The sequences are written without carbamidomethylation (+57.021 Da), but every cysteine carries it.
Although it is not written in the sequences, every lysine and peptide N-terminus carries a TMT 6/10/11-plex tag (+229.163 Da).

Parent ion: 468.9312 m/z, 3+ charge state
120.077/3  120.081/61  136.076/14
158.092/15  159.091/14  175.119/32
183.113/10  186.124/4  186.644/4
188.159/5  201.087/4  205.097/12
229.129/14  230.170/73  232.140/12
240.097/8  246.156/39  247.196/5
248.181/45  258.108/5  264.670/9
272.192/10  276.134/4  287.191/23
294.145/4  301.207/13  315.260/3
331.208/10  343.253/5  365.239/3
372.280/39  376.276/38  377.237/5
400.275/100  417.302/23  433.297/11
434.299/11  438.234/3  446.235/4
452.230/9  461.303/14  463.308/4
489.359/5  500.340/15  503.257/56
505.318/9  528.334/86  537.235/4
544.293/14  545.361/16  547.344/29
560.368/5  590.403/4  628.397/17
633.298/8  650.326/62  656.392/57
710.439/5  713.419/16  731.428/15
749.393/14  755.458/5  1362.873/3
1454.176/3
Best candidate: GIQQVFGAEAR
Chance of being right: 99%
Mods: only the fixed ones; Monoisotopic mass: 1403.7724 Da; Precursor mass error: -0.4 ppm; Matched intensity: 64%; Bond coverage: 9 of 10; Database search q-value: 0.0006; Taxon: Homo sapiens; Neutral mass: 1403.772 Da; Order not fixed by the main ion series: A8-E9
Annotated peaks:
120.077/3(?)  120.081/61(F immonium)  136.076/14(?)
158.092/15(y1-NH3)  159.091/14(?)  175.119/32(y1)
183.113/10(?)  186.124/4(?)  186.644/4(?)
188.159/5(?)  201.087/4(internal AE)  205.097/12(internal FG)
229.129/14(y2-NH3)  230.170/73(intact tag)  232.140/12(?)
240.097/8(internal GAE-H2O)  246.156/39(y2)  247.196/5(?)
248.181/45(?)  258.108/5(internal GAE)  264.670/9(?)
272.192/10(?)  276.134/4(internal FGA)  287.191/23(b1)
294.145/4(?)  301.207/13(?)  315.260/3(?)
331.208/10(?)  343.253/5(?)  365.239/3(?)
372.280/39(a2)  376.276/38(?)  377.237/5(?)
400.275/100(b2)  417.302/23(?)  433.297/11(?)
434.299/11(?)  438.234/3(?)  446.235/4(y4)
452.230/9(?)  461.303/14(?)  463.308/4(?)
489.359/5(?)  500.340/15(a3)  503.257/56(y5)
505.318/9(?)  528.334/86(b3)  537.235/4(?)
544.293/14(?)  545.361/16(?)  547.344/29(?)
560.368/5(?)  590.403/4(?)  628.397/17(a4)
633.298/8(y6-NH3)  650.326/62(y6)  656.392/57(b4)
710.439/5(?)  713.419/16(?)  731.428/15(?)
749.393/14(y7)  755.458/5(b5)  1362.873/3(?)
1454.176/3(?)

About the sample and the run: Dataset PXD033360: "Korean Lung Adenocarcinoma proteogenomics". This one is from Homo sapiens. Sample conditions: material: lung tissue; clinical group: never-smoker lung adenocarcinoma without EGFR or ALK alteration; extract: tryptic peptides, high-pH reversed-phase fraction, global proteome; fraction: 3. Enzyme: trypsin. Tandem mass spectra were obtained on Q Exactive by means of HCD fragmentation.